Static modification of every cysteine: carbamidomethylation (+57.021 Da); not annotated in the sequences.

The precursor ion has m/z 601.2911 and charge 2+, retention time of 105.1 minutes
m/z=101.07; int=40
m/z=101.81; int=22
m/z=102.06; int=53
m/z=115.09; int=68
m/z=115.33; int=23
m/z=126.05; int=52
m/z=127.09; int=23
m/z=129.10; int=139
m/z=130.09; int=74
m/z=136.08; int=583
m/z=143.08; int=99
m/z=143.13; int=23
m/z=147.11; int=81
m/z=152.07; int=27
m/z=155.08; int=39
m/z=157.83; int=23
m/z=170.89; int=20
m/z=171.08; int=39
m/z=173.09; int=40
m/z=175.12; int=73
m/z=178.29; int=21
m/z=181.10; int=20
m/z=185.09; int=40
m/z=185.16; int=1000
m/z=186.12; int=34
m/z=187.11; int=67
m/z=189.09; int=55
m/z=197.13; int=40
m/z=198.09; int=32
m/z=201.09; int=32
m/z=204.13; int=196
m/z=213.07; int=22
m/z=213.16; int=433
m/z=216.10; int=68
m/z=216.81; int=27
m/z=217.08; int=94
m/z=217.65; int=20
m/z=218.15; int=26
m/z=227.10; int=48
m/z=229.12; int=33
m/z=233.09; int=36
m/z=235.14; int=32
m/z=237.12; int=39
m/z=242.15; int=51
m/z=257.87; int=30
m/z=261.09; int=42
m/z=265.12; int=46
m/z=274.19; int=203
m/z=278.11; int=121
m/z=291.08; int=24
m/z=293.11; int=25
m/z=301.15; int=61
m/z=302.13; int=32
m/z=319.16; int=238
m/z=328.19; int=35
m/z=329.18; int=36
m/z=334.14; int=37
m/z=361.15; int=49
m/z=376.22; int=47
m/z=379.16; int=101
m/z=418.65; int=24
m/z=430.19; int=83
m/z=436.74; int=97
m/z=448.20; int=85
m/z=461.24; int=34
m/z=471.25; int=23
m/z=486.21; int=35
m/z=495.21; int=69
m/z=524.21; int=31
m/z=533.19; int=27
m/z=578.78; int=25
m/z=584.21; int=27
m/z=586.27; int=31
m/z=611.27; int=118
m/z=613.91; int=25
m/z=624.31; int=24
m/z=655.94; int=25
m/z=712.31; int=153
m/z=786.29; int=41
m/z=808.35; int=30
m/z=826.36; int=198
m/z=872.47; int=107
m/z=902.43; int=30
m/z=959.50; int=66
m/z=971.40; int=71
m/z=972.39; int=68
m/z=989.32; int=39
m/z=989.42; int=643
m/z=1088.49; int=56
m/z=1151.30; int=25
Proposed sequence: LVYNTYEN[+0.9840]GK, 0.99
Theoretical neutral mass: 1200.5663 Da
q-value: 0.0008
Measured neutral mass: 1200.568 Da
Stretches of unproven order: none
Peak identities:
147.11  y1+
204.13  y2+
319.16  y3+
448.20  y4+
611.27  y5+
712.31  y6+
826.36  y7+
989.42  y8+
495.21  y8++
1088.49  y9+
213.16  b2+
376.22  b3+
129.10  y1-H2O+
130.09  y1-NH3+
186.12  y2-H2O+
187.11  y2-NH3+
301.15  y3-H2O+
302.13  y3-NH3+
430.19  y4-H2O+
808.35  y7-H2O+
971.40  y8-H2O+
972.39  y8-NH3+
486.21  y8-H2O++
185.16  a2+
198.09  internal NT-H2O
216.10  internal NT
237.12  internal TY-CO
265.12  internal TY
278.11  internal YN
293.11  internal YE
361.15  internal YNT-H2O
379.16  internal YNT
102.06  Imm-E
136.08  Imm-Y

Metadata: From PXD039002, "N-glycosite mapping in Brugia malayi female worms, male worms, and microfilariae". Organism: Brugia malayi. Sample details: material: whole worms; time: adult male; treatment: PNGase F deglycosylation in 18O water; extract: total tryptic peptides (no enrichment). The digest was prepared with trypsin. The peptides were measured on Q Exactive.